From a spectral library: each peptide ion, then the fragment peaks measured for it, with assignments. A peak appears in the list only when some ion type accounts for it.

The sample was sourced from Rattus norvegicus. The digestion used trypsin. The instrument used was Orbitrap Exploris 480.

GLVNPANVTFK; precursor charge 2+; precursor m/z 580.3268
mz:120.081 ab:0.52 [imm F], mz:129.102 ab:0.62 [y1-18],
mz:143.118 ab:0.74 [a2], mz:147.113 ab:0.24 [y1],
mz:171.113 ab:0.57 [b2], mz:270.180 ab:0.16 [b3],
mz:283.140 ab:0.25 [NPA internal], mz:294.181 ab:0.08 [y2],
mz:382.208 ab:0.18 [VNPA internal], mz:388.718 ab:0.23 [y7(2+)],
mz:395.228 ab:0.20 [y3], mz:397.184 ab:0.07 [NPAN internal],
mz:483.257 ab:0.10 [PANVT internal], mz:494.299 ab:0.10 [y4],
mz:608.341 ab:0.13 [y5], mz:679.379 ab:0.14 [y6],
mz:776.430 ab:1.00 [y7], mz:890.472 ab:0.37 [y8],
mz:989.539 ab:0.08 [y9]
Est. probability: 0.99

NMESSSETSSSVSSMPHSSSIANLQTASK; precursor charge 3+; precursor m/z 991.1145
mz:129.102 ab:0.21 [y1-18], mz:147.113 ab:0.12 [y1],
mz:199.071 ab:0.08 [ES-18 internal], mz:217.082 ab:0.06 [ES internal],
mz:218.096 ab:0.63 [a2], mz:234.145 ab:0.13 [y2],
mz:235.119 ab:0.08 [PH internal], mz:246.091 ab:0.68 [b2],
mz:261.091 ab:0.08 [ME internal], mz:305.183 ab:0.09 [y3],
mz:375.133 ab:0.41 [b3], mz:406.230 ab:0.20 [y4],
mz:462.165 ab:0.09 [b4], mz:531.187 ab:0.06 [b5-18],
mz:534.288 ab:0.17 [y5], mz:647.372 ab:0.09 [y6],
mz:761.417 ab:0.10 [y7], mz:832.453 ab:0.14 [y8],
mz:1032.567 ab:0.07 [y10], mz:1119.601 ab:0.12 [y11],
mz:1206.633 ab:0.21 [y12], mz:1343.693 ab:0.06 [y13],
mz:1440.745 ab:1.00 [y14], mz:1658.818 ab:0.10 [y16],
mz:1844.911 ab:0.05 [y18], mz:1931.953 ab:0.08 [y19],
mz:2018.983 ab:0.12 [y20], mz:2106.025 ab:0.17 [y21],
mz:2207.062 ab:0.21 [y22], mz:2336.097 ab:0.08 [y23],
mz:2423.130 ab:0.12 [y24], mz:2492.144 ab:0.07 [y25-18],
mz:2510.169 ab:0.12 [y25], mz:2597.207 ab:0.17 [y26],
mz:2726.241 ab:0.08 [y27]
Est. probability: 0.99

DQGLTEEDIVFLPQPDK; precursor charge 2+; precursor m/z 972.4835
mz:120.081 ab:0.18 [imm F], mz:129.102 ab:0.30 [y1-18],
mz:143.117 ab:0.04 [GL-28 internal], mz:147.113 ab:0.13 [y1],
mz:171.113 ab:0.04 [GL internal], mz:183.149 ab:0.08 [LP-28 internal],
mz:185.165 ab:0.05 [IV-28 internal], mz:186.087 ab:0.04 [QG internal],
mz:211.143 ab:0.09 [LP internal], mz:213.086 ab:0.09 [PD internal],
mz:213.160 ab:0.05 [IV internal], mz:215.138 ab:0.06 [LT internal],
mz:226.119 ab:0.14 [PQ internal], mz:231.097 ab:0.06 [TE internal],
mz:244.093 ab:0.31 [b2], mz:262.140 ab:0.05 [y2],
mz:301.114 ab:0.71 [b3], mz:359.193 ab:0.76 [y3],
mz:386.202 ab:0.08 [a4], mz:414.197 ab:0.09 [b4],
mz:438.197 ab:0.05 [PQPD internal], mz:470.220 ab:0.04 [y4-17],
mz:497.234 ab:0.04 [b5-18], mz:584.304 ab:1.00 [y5],
mz:697.390 ab:0.18 [y6], mz:844.458 ab:0.22 [y7],
mz:888.350 ab:0.06 [b8], mz:943.530 ab:0.20 [y8],
mz:1001.434 ab:0.04 [b9], mz:1056.603 ab:0.07 [y9],
mz:1171.637 ab:0.12 [y10], mz:1300.663 ab:0.09 [y11],
mz:1429.724 ab:0.12 [y12], mz:1530.766 ab:0.27 [y13],
mz:1700.867 ab:0.06 [y15]
Est. probability: 0.99